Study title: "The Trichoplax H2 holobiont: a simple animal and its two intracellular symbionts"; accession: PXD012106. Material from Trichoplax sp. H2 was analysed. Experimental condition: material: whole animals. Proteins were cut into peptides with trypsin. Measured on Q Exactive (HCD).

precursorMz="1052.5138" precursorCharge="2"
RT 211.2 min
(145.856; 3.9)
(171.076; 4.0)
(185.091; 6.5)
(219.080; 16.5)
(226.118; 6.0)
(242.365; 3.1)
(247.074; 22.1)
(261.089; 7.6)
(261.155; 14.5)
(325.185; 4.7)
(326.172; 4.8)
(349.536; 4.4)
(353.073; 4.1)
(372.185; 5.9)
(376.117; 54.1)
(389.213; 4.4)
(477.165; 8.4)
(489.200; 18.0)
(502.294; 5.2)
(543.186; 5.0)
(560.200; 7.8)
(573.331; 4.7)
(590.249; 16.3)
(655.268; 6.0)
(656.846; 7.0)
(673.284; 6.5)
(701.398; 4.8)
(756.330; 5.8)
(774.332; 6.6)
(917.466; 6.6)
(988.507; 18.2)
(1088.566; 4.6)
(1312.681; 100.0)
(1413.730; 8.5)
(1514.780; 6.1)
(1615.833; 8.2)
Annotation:
mz,ion
261.16,y2 +NK
389.21,y3 +Q
502.29,y4 +L
573.33,y5 +A
701.40,y6 +Q
917.47,y8 +TD
988.51,y9 +A
1312.68,y12 +PQV
656.85,y12^2
1413.73,y13 +T
1514.78,y14 +T
1615.83,y15 +T
247.07,b2 +DM
376.12,b3 +E
489.20,b4 +I
590.25,b5 +T
372.19,y3-NH3
673.28,b6-H2O
774.33,b7-H2O
219.08,a2
226.12,int PQ
261.09,int ME
325.19,int PQV
Suggested sequence: DMEITTTPQVATDQALQNK (confidence 99%)
PTMs: none | Molecular formula: C87H146N24O34S | Calculated monoisotopic mass: 2103.0154 Da | Error: -1.1 ppm | Backbone bonds with an ion: 13 of 18 | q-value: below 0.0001 | From protein: Aminopeptidase (TRIADDRAFT_35766, B3RU54) | Order not shown by the fragments: D1-M2, P8-V10, T12-D13, N18-K19